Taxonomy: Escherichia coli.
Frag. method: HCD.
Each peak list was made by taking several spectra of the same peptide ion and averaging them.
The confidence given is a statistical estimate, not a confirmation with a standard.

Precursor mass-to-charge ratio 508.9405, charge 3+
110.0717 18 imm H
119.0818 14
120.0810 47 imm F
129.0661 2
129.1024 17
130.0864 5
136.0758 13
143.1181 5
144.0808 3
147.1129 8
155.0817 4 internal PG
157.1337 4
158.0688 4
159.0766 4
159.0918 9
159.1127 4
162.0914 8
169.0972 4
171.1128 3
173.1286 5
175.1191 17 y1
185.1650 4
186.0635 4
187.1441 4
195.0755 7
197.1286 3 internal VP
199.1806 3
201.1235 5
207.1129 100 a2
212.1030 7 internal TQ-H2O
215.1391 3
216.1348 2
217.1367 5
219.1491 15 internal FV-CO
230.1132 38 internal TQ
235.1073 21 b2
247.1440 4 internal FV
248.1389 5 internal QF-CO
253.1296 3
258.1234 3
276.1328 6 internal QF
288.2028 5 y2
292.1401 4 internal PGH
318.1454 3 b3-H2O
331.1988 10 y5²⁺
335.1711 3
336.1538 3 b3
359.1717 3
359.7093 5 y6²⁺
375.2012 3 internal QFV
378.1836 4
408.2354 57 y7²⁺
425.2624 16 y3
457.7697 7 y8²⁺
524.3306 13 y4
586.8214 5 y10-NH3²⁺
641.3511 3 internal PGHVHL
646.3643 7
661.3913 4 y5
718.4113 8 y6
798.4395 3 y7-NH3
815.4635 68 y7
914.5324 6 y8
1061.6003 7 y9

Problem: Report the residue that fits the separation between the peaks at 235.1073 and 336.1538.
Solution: The residue mass of threonine (T) is 101.0477, which matches the gap of 101.0465.

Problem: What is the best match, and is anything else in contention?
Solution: SFTQFVPGHVHLR [very high, 99%]

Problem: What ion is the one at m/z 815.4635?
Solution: mz=815.4635; ion=y7; description=the last 7 residues (PGHVHLR), charge 1+

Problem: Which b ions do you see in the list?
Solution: b2 and b3.